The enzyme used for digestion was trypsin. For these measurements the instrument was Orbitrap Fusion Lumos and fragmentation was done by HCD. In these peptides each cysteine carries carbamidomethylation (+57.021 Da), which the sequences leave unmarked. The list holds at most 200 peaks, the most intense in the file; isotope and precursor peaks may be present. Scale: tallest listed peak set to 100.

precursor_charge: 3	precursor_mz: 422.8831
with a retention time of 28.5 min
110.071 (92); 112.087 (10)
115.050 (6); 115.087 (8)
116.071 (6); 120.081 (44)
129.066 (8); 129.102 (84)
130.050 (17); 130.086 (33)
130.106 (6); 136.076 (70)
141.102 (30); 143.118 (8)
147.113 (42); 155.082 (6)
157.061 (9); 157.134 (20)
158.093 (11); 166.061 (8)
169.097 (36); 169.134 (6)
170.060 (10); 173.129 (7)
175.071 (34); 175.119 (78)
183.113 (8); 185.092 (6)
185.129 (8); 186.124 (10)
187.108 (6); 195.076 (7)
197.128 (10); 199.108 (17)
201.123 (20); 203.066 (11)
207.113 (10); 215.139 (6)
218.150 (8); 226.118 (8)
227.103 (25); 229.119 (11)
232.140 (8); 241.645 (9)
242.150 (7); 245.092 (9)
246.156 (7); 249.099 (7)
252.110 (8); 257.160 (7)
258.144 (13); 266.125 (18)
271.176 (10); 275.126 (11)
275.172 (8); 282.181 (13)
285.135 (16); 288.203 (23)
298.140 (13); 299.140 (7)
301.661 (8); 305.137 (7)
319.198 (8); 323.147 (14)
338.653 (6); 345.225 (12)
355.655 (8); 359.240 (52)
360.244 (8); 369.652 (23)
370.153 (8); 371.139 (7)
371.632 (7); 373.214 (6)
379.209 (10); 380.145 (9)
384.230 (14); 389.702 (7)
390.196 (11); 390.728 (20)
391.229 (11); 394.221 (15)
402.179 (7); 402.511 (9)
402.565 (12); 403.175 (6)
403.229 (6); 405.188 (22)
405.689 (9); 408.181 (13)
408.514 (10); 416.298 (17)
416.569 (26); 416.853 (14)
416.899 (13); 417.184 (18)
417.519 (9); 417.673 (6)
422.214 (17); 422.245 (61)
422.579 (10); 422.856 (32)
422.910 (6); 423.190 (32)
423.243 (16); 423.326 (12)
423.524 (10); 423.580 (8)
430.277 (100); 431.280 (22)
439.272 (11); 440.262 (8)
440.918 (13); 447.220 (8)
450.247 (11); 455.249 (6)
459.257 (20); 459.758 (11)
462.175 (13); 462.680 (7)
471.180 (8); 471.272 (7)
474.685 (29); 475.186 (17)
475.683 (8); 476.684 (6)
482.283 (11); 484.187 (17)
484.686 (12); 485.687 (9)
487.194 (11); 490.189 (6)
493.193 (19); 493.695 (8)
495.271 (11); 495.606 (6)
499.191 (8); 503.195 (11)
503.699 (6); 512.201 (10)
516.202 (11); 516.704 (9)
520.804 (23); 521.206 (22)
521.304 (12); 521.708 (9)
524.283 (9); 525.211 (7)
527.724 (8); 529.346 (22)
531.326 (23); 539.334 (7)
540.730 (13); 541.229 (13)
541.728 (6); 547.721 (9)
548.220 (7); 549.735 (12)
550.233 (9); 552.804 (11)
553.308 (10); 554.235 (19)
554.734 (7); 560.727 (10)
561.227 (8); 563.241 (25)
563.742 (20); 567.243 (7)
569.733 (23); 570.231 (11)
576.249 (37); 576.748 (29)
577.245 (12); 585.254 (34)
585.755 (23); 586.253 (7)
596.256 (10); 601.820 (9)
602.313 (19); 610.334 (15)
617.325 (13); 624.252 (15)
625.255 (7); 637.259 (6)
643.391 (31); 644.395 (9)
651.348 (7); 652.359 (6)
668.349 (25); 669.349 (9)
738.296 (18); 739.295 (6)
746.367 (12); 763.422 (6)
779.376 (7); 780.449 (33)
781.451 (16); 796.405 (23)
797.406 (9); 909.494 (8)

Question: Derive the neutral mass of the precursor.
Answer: First m/z − 1.00728, then × 3: 1265.627 Da.

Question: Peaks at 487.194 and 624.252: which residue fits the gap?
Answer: It works out to 137.058, which fits histidine (H) (residue mass 137.059).

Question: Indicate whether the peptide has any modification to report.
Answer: Negative.

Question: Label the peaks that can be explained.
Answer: 175.12 y1 +R, 288.20 y2 +L, 359.24 y3 +A, 430.28 y4 +A, 529.35 y5 +V, 643.39 y6 +N, 780.45 y7 +H, 390.73 y7^2+, 459.26 y8^2+ +H, 203.07 b2 +DS, 487.19 b4 +FH, 624.25 b5 +H, 738.30 b6 +N, 369.65 b6^2+, 158.09 y1-NH3, 271.18 y2-NH3, 763.42 y7-NH3, 524.28 y9-NH3^2+, 175.07 a2, 596.26 a5, 242.15 int VAA, 422.21 int HNVA, 110.07 imm. H, 112.09 imm. R-NH3, 120.08 imm. F, 360.24 y3 13C, 370.15 b6^2+ 13C, 391.23 y7^2+ 13C, 431.28 y4 13C, 459.76 y8^2+ 13C, 625.26 b5 13C, 644.40 y6 13C, 739.30 b6 13C, 781.45 y7 13C

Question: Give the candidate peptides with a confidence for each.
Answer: DSFHHNVAALR, probability 0.99